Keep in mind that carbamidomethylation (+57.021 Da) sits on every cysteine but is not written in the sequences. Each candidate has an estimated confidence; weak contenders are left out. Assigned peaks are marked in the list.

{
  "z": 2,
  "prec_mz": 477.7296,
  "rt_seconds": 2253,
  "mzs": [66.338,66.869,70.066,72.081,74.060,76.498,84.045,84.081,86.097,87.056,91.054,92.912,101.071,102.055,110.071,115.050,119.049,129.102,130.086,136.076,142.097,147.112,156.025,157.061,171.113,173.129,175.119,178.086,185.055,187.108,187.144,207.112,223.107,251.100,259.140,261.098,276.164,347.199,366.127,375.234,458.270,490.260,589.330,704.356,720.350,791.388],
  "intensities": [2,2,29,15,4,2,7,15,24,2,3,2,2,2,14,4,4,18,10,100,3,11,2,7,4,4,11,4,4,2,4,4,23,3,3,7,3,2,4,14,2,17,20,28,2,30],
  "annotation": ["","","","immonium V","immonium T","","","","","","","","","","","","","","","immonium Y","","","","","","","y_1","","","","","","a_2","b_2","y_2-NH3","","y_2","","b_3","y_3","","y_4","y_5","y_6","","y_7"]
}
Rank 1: YSDVDVTR
Confidence in the match: 99%
PTMs: none
Precursor error: -0.8 ppm
Cleavages seen: 7 of 7
Neutral mass: 953.445 Da
Specificity: one end was not made by the enzyme

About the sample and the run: Cleavage enzyme: trypsin. The peptides were measured on Q Exactive Plus.